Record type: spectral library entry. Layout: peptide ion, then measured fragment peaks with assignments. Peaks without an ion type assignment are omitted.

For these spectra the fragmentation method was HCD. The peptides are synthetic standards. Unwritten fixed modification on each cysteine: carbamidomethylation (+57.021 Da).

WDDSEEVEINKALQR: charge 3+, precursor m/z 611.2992
1. 159.092=64 [immonium W]
2. 175.119=10 [y1]
3. 302.114=8 [b2]
4. 346.124=4 [internal-SEE]
5. 365.222=8 [y6 2+]
6. 416.263=12 [y3]
7. 421.764=9 [y7 2+]
8. 461.152=5 [internal-DSEE]
9. 477.281=4 [y8-H2O 2+]
10. 486.287=18 [y8 2+]
11. 487.299=23 [y4]
12. 535.821=24 [y9 2+]
13. 591.337=8 [y10-H2O 2+]
14. 600.345=32 [y10 2+]
15. 605.624=99 [precursor-NH3 3+]
16. 615.394=11 [y5]
17. 655.857=10 [y11-H2O 2+]
18. 664.862=25 [y11 2+]
19. 699.369=4 [y12-H2O 2+]
20. 699.870=4 [y12-NH3 2+]
21. 708.378=45 [y12 2+]
22. 729.438=27 [y6]
23. 756.890=9 [y13-H2O 2+]
24. 757.381=7 [y13-NH3 2+]
25. 765.892=79 [y13 2+]
26. 814.398=12 [y14-H2O 2+]
27. 823.406=100 [y14 2+]
28. 971.565=20 [y8]
29. 1070.629=9 [y9]
30. 1199.668=4 [y10]
P(correct): 99%

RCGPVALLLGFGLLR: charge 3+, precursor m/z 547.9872
1. 120.081=100 [immonium F]
2. 175.119=25 [y1]
3. 321.161=11 [b6 2+]
4. 377.706=18 [b7 2+]
5. 458.311=17 [y4]
6. 570.285=8 [b5]
7. 605.376=20 [y5]
8. 641.316=33 [b6]
9. 662.399=100 [y6]
10. 726.412=12 [a7]
11. 754.404=67 [b7]
12. 775.483=46 [y7]
13. 839.491=13 [a8]
14. 867.486=39 [b8]
15. 888.564=10 [y8]
P(correct): 90%